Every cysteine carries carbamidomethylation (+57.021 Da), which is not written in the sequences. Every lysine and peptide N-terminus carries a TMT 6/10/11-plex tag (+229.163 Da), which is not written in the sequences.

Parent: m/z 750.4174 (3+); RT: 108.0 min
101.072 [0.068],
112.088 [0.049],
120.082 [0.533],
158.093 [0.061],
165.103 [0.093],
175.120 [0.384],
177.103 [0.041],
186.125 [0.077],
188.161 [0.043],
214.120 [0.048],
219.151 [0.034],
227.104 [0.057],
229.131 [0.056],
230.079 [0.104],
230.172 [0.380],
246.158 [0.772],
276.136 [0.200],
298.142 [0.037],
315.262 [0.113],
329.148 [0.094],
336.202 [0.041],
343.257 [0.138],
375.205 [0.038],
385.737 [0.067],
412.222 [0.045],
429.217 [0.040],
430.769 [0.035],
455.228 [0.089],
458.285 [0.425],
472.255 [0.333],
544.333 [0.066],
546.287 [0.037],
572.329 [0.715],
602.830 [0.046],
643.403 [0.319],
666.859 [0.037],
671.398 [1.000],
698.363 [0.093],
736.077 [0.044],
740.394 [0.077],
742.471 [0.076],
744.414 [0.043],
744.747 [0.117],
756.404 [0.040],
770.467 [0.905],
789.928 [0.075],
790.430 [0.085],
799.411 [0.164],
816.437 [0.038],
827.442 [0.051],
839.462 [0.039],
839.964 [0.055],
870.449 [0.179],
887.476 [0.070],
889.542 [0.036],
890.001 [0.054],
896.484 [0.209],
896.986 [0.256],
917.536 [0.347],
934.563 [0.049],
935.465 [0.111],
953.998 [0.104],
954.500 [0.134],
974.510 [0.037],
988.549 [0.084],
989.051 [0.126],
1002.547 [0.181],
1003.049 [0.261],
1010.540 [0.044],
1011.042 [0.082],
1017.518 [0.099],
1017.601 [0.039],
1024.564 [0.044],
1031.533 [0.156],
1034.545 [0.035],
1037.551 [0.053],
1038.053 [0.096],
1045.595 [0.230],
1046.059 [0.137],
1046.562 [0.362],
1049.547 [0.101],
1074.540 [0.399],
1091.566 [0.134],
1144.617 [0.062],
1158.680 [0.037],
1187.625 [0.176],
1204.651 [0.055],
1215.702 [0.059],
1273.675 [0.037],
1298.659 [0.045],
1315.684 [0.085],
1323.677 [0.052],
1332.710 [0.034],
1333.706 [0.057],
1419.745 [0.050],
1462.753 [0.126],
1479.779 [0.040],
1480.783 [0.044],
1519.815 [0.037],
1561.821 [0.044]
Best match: LDNVVFQLGFATSRPEAR
Probability: 99%
Next best: none in contention
Modified residues: only the fixed ones
Chemical formula: C98[13C]4H162N27[15N]O29
Calculated mass: 2248.2167 Da
Intensity explained: 82%
Backbone bonds with an ion: 15 of 17
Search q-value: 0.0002
Source protein: Small ribosomal subunit protein uS4 (rpsD, B8G1Z3)
Species: Desulfitobacterium hafniense
Order not fixed by the main ion series: T12-R14
Annotated peaks: 671.398 b4, 770.467 b5, 246.158 y2, 572.329 b3, 120.082 imm(F), 458.285 b2, 1074.540 y10-NH3, 175.120 y1, 230.172 cleaved tag, 917.536 b6, 472.255 y4, 643.403 a4, 1003.049 b16++ isotope, 896.986 y16++ isotope, 1045.595 b7, 896.484 y16++, 276.136 int. FQ, 1002.547 b16++, 870.449 y8-NH3, 1187.625 y11-NH3, 799.411 y7-NH3, 343.257 b1, 954.500 y17++ isotope, 1091.566 y10, 1462.753 y13-NH3, 744.747 precursor-NH3+++, 315.262 a1, 230.079 int. DN, 953.998 y17++, 1017.518 y9-NH3, 329.148 int. DNV, 698.363 y6-NH3, 455.228 y4-NH3, 790.430 y14++ isotope, 1315.684 y12-NH3, 740.394 y13++, 186.125 int. NV-CO, 742.471 a5, 789.928 y14++, 887.476 y8, 101.072 imm(Q), 544.333 a3, 158.093 y1-NH3, 1215.702 b9, 227.104 int. PE, 229.131 y2-NH3, 839.964 y15++ isotope, 1204.651 y11, 112.088 imm(R-NH3), 214.120 int. NV, 602.830 y11++, 1480.783 y13 isotope, 1561.821 y14-NH3, 744.414 precursor-H2O+++, 1479.779 y13, 839.462 y15++, 1017.601 a7, 816.437 y7, 375.205 y3, 546.287 y10++, 1158.680 b8, 298.142 int. PEA, 666.859 y12++, 889.542 a6, 1034.545 y9, 1332.710 y12

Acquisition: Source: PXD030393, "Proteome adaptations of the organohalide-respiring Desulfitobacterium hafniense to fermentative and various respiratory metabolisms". Taxon: Desulfitobacterium hafniense DCB-2. Recorded for this sample: strain: DCB-2; material: cells; extract: OFF-Gel peptide fraction; fraction: 07. The protease here was trypsin. The measurements used Orbitrap Fusion Lumos as the mass spectrometer and HCD for fragmentation.